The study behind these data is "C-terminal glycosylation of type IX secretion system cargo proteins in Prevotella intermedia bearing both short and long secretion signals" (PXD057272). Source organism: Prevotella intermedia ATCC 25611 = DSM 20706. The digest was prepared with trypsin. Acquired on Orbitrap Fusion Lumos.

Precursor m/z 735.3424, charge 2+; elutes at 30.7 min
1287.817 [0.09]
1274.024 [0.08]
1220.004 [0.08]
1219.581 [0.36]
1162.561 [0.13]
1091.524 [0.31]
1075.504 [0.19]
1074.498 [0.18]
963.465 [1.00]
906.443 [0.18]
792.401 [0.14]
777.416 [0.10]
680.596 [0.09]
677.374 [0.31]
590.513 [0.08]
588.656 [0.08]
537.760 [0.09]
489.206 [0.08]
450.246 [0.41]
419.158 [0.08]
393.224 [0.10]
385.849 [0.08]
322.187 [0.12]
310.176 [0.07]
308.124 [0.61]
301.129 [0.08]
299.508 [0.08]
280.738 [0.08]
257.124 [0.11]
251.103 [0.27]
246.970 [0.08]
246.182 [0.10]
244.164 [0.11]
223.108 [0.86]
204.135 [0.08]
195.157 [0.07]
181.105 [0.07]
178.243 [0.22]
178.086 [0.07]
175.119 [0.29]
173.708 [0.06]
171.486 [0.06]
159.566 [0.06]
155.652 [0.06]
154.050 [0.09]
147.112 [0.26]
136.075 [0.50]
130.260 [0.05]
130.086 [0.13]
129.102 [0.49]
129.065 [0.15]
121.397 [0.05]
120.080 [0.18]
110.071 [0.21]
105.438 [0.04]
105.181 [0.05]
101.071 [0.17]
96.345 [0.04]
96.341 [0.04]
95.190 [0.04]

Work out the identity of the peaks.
{"y1 +R": 175.119, "y2 +F": 322.187, "y3 +A": 393.224, "y4 +G": 450.246, "y6 +NI": 677.374, "y7 +D": 792.401, "y8 +N": 906.443, "y9 +G": 963.465, "y10 +Q": 1091.524, "y11 +A": 1162.561, "y12 +G": 1219.581, "b2 +SY": 251.103, "b3 +G": 308.124, "y10-17": 1074.498, "b5-18": 489.206, "a2": 223.108, "int GA": 129.065, "int GAQ": 257.124, "immonium Q": 101.071, "immonium F": 120.080, "immonium Y": 136.075, "y10-17 M+1": 1075.504}

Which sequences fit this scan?
#1 SYGAQGNDNIGAFR 0.99

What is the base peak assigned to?
The annotation at m/z 963.465 is y9, which stands for the last 9 residues (GNDNIGAFR), charge 1+.